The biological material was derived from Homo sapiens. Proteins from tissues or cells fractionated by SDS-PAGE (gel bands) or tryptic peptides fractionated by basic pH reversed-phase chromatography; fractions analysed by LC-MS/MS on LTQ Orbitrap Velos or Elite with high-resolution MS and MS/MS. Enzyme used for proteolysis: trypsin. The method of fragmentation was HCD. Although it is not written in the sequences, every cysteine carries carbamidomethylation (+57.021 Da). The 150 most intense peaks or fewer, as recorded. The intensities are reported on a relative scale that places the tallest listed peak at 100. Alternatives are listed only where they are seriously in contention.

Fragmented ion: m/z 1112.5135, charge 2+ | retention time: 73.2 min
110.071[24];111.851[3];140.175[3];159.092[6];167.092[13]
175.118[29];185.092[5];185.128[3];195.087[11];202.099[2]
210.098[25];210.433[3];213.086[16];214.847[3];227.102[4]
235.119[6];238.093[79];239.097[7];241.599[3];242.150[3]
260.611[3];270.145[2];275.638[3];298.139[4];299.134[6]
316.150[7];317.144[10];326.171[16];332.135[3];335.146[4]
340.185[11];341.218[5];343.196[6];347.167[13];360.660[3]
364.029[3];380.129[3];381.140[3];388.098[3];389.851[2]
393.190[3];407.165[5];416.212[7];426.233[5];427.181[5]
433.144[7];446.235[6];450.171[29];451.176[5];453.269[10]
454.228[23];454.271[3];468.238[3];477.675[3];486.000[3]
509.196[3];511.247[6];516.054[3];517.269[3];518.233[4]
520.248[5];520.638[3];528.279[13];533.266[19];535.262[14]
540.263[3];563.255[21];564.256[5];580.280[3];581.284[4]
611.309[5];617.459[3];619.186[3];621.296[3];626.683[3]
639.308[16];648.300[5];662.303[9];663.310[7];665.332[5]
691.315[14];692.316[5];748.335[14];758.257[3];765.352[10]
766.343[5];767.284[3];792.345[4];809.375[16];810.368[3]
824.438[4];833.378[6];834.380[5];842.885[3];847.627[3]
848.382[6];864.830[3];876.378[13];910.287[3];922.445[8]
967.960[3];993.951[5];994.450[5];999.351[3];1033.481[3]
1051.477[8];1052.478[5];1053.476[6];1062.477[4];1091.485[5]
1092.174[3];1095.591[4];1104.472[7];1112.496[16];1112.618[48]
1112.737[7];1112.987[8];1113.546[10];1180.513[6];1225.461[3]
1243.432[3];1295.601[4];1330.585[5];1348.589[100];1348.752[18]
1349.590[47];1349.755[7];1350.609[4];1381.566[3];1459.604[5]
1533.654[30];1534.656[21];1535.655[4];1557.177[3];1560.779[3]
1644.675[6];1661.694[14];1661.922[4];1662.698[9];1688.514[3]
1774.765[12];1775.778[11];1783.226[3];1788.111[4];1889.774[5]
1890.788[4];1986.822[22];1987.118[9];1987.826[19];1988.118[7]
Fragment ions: 175.118 [y1], 347.167 [y3], 446.235 [y4], 533.266 [y5], 662.303 [y6], 809.375 [y7], 238.093 [b2], 335.146 [b3], 450.171 [b4], 563.255 [b5], 691.315 [b6], 748.335 [b7], 792.345 [y7-17], 1033.481 [y9-18], 210.098 [a2], 535.262 [a5], 298.139 [internal PAE], 316.150 [internal ESV], 326.171 [internal PDL], 427.181 [internal PAEE], 454.228 [internal PDLQ], 511.247 [internal PDLQG], 540.263 [internal PAEEI], 639.308 [internal PDLQGQ], 110.071 [H immonium], 239.097 [b2 M+1], 451.176 [b4 M+1], 564.256 [b5 M+1], 663.310 [y6 M+1], 692.316 [b6 M+1]
First choice: (carb)-GHPDLQGQPAEEIFESVGDR
Match confidence: near certain, 99%
Lower-ranked matches: n/a
Theoretical neutral mass: 2223.0192 Da
Error: -3.1 ppm
Explained intensity: 33%
Cleavages seen: 12 of 19
Protein match: Protein ERGIC-53 (LMAN1, P49257)
Organism: Homo sapiens
Observed mass: 2223.012 Da
Order not shown by the fragments: G1-H2, Q8-I13, G18-D19